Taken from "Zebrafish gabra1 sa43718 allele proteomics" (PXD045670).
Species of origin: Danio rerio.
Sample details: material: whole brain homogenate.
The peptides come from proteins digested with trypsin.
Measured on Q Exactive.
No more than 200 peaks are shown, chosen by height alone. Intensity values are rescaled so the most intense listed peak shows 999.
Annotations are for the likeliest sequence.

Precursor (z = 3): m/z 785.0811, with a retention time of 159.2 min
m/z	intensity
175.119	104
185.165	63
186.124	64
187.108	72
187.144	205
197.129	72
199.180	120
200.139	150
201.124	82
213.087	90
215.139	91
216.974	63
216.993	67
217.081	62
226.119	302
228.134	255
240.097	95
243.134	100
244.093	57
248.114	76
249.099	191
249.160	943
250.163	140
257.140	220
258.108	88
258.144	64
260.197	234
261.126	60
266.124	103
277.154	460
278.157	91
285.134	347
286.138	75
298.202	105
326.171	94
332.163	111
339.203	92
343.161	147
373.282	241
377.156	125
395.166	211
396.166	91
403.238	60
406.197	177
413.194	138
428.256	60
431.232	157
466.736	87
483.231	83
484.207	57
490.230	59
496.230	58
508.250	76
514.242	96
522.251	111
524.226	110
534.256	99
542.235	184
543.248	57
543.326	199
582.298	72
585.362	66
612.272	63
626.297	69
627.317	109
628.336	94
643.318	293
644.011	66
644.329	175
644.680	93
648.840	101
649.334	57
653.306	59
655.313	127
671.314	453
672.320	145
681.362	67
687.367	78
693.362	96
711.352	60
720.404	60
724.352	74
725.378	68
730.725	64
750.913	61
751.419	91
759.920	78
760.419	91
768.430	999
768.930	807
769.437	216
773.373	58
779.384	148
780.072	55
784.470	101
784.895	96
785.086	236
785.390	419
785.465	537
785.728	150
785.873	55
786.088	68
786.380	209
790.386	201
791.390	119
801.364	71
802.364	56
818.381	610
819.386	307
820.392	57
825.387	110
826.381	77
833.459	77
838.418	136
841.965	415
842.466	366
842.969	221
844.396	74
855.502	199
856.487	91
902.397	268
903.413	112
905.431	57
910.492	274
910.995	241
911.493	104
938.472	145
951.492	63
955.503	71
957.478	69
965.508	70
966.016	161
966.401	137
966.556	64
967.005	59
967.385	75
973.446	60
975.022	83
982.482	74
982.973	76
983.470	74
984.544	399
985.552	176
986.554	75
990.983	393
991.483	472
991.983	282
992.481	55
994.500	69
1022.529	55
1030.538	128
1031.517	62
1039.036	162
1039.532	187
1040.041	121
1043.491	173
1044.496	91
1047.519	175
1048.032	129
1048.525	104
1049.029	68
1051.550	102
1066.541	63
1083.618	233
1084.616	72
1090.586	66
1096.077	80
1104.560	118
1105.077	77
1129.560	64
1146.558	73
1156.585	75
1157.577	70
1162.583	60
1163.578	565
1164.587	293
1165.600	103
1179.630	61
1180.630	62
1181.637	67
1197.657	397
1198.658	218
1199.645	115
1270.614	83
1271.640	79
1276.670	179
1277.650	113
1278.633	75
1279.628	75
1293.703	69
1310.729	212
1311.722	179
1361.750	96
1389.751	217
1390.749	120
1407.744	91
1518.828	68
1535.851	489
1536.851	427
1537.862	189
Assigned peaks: y3++ at 187.144, internal LN-CO at 200.139, internal PD at 213.087, internal LE-CO at 215.139, internal PQ at 226.119, internal LN at 228.134, internal EQ-H2O at 240.097, internal LE at 243.134, internal EN at 244.093, a2 at 249.160, a2 M+1 at 250.163, internal HF-CO at 257.140, internal EQ at 258.108, internal HF-CO M+1 at 258.144, y2 at 260.197, internal QH at 266.124, b2 at 277.154, b2 M+1 at 278.157, internal HF at 285.134, internal HF M+1 at 286.138, internal PDI at 326.171, internal PQL at 339.203, internal NVE at 343.161, y3 at 373.282, internal EQH-H2O at 377.156, internal EQH at 395.166, internal EQH M+1 at 396.166, b3 at 406.197, internal QHF at 413.194, y7++ at 428.256, internal NRPD at 483.231, internal LEQH at 508.250, b8++ at 522.251, b4 at 534.256, internal EQHF at 542.235, y5 at 585.362, a5 at 643.318, b5-H2O at 653.306, b5 at 671.314, b5 M+1 at 672.320, y18+++ at 730.725, y13-NH3++ at 759.920, y13-NH3++ M+1 at 760.419, y13++ at 768.430, y13++ M+1 at 768.930, y13++ M+2 at 769.437, p+++ at 785.086, a6 at 790.386, a6 M+1 at 791.390, b6-NH3 at 801.364, b6-NH3 M+1 at 802.364, b6 at 818.381, b6 M+1 at 819.386, b6 M+2 at 820.392, y14-NH3++ at 833.459, y14++ at 841.965, y14++ M+1 at 842.466, y14++ M+2 at 842.969, y7 at 855.502, y15++ at 910.492, y15++ M+1 at 910.995, y15++ M+2 at 911.493, y16-H2O++ at 965.508, y16-NH3++ at 966.016, y8 at 984.544, y8 M+1 at 985.552, y8 M+2 at 986.554, b16++ at 990.983, b16++ M+1 at 991.483, b16++ M+2 at 991.983, b16++ M+3 at 992.481, y17-NH3++ at 1030.538, y17++ at 1039.036, y17++ M+1 at 1039.532, y17++ M+2 at 1040.041, b8 at 1043.491, b8 M+1 at 1044.496, b17++ at 1047.519, y9 at 1083.618, y9 M+1 at 1084.616, b9 at 1156.585, y10-NH3 at 1180.630, y10-NH3 M+1 at 1181.637, y10 at 1197.657, y10 M+1 at 1198.658, b10 at 1270.614, y11-NH3 at 1293.703, y11 at 1310.729, y11 M+1 at 1311.722, y13-NH3 at 1518.828, y13 at 1535.851, y13 M+1 at 1536.851, y13 M+2 at 1537.862
Candidate: YLEQHFPQLNVENRPDILK
ID confidence: 0.99
PTMs: none
Formula: C107H165N29O31
Share of listed intensity explained: 63%
From protein: Heterochromatin protein 1-binding protein 3 (hp1bp3, A0A8M1NV21)
Location: 252-270
Species: Danio rerio
Observed mass: 2352.221 Da
Order not fixed by the main ion series: P7-Q8, N13-R14, P15-D16, L18-K19